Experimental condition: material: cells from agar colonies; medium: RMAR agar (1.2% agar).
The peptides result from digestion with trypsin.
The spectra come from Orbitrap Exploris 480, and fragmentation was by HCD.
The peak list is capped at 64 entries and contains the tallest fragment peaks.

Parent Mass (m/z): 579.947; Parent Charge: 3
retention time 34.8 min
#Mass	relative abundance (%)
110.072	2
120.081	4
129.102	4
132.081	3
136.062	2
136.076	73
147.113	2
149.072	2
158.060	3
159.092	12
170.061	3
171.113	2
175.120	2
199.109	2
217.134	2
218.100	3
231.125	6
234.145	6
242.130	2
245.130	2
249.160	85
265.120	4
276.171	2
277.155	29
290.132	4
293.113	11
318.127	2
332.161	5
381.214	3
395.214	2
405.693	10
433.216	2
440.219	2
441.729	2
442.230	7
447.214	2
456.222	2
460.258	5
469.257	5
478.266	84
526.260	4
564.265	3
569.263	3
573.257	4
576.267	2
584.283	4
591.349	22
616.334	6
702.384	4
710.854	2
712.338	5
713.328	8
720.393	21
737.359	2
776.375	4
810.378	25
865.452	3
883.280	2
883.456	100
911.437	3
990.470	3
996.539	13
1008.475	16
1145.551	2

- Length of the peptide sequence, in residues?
  Peptide length = 13 residues.

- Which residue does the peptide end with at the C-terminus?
  Residue: arginine (R).

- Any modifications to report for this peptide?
  No.

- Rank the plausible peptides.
  1. WMFKHPTPEDFFR, probability 0.99

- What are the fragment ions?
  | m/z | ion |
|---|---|
| 110.072 | H immonium |
| 120.081 | F immonium |
| 159.092 | W immonium |
| 175.120 | y1 |
| 290.132 | a2 |
| 318.127 | b2 |
| 405.693 | y6 2+ |
| 447.214 | y7-H2O 2+ |
| 456.222 | y7 2+ |
| 469.257 | y3 |
| 564.265 | y9-H2O 2+ |
| 569.263 | b9-NH3 2+ |
| 576.267 | b4-NH3 |
| 584.283 | y4 |
| 710.854 | y11 2+ |
| 712.338 | b5-H2O |
| 713.328 | y5 |
| 776.375 | y12 2+ |
| 810.378 | y6 |
| 911.437 | y7 |
| 990.470 | y8-H2O |
| 1008.475 | y8 |
| 1145.551 | y9 |
Likely interfering peptide: YLYEIPFSK/2 at m/z 580.31, with y1 147.113, y2 234.145, b2 277.155, y3 381.214, b3 440.219, y4 478.266, y5 591.349, y6 720.393, y7 883.456, y8 996.539